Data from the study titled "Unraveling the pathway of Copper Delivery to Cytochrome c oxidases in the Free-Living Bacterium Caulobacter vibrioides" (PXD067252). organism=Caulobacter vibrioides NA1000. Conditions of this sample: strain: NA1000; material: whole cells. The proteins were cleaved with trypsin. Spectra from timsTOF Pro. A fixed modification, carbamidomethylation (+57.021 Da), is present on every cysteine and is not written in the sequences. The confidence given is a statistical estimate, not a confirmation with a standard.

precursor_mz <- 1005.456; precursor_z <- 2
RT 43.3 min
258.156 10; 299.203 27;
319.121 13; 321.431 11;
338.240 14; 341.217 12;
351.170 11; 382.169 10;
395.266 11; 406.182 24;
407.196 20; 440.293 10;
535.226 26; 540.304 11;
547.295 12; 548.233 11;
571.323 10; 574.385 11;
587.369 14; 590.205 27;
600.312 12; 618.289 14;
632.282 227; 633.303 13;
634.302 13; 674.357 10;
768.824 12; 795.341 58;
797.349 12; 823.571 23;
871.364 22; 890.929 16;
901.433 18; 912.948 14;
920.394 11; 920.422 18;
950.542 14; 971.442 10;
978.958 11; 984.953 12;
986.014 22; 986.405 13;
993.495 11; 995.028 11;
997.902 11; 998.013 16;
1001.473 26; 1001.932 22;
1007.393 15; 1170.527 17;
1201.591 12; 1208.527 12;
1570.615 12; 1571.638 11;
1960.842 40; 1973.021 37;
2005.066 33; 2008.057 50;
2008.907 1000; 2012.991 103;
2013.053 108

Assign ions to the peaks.
406.18 -> y3; 535.23 -> y4; 632.28 -> y5; 795.34 -> y6; 1570.62 -> y11; 920.39 -> y14^2; 440.29 -> b5; 600.31 -> b6; 901.43 -> b8

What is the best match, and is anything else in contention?
  IGVGICWDQWYPECAR | high